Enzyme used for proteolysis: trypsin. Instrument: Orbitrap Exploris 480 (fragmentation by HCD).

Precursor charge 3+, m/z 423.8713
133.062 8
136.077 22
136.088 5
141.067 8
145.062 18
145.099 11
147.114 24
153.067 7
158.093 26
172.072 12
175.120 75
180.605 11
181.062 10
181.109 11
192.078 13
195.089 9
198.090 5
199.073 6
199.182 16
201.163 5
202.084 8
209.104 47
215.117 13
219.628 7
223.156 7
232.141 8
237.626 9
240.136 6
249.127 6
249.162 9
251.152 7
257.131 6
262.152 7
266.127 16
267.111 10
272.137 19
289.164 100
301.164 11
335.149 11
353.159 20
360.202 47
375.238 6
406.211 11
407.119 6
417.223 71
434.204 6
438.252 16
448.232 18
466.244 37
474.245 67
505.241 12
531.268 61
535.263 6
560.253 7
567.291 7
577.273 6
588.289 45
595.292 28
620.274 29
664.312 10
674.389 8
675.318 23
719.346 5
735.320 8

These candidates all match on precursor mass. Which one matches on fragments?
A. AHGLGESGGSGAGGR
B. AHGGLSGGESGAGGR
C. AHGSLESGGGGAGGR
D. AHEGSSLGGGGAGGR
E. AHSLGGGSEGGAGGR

Candidate C: AHGSLESGGGGAGGR. Count the b and y ions that match: 8 for A, 8 for B, 16 for C, 12 for D and 10 for E.

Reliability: 99%
Ions assigned: internal GS 145.062, y1-17 158.093, internal GGG 172.072, y1 175.120, y4(2+) 180.605, a2 181.109, internal HG 195.089, internal SGG 202.084, b2 209.104, y2-17 215.117, y2 232.141, y6(2+) 237.626, b3 266.127, y3-17 272.137, y3 289.164, b4-18 335.149, b4 353.159, y4 360.202, y5 417.223, a5 438.252, b5-18 448.232, b5 466.244, y6 474.245, y7 531.268, a6 567.291, b6-18 577.273, y8 588.289, b6 595.292, b7-18 664.312, y9 675.318